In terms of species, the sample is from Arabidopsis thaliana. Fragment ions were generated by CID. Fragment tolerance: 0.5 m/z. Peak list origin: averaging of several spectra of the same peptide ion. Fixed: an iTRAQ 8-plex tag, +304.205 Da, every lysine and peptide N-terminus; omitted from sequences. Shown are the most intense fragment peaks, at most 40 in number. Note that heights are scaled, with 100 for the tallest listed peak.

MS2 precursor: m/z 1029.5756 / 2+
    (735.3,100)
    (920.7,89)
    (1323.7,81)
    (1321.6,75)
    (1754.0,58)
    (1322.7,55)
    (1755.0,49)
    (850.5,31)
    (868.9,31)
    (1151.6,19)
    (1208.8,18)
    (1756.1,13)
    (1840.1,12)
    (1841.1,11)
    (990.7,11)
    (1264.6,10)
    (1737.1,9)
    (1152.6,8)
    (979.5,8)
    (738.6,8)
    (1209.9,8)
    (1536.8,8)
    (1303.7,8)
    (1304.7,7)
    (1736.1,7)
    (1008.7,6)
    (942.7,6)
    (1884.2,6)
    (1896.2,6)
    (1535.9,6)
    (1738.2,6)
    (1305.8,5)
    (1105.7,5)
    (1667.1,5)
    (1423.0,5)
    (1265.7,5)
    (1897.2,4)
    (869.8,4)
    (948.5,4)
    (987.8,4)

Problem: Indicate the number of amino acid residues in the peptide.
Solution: Number of residues: 13.

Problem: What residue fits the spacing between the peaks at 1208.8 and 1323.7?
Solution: The interval measures 114.9 and matches aspartate (D), residue mass 115.0.

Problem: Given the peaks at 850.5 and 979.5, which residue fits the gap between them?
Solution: The gap equals 129.0 and corresponds to glutamate (E), which has a residue mass of 129.0.

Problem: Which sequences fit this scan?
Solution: KGLTAEDVNEAFR - 99%

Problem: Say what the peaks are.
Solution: 735.3: y6; 850.5: y7; 979.5: y8; 1151.6: y10; 1264.6: y11; 1321.6: y12; 1008.7: b4; 1208.8: b6; 1323.7: b7; 1423.0: b8; 1536.8: b9; 1737.1: b11; 868.9: b11²⁺; 1884.2: b12; 942.7: b12²⁺; 1303.7: y12-H2O; 990.7: b4-H2O; 1152.6: y10 M+1; 1209.9: b6 M+1; 1265.7: y11 M+1; 1322.7: y12 M+1; 1738.2: b11 M+1

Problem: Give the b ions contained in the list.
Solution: b4, b6, b7, b8, b9, b11 and b12.

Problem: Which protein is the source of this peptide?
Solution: Glyceraldehyde-3-phosphate dehydrogenase GAPB, chloroplastic (GAPB, P25857), residues 334 to 346.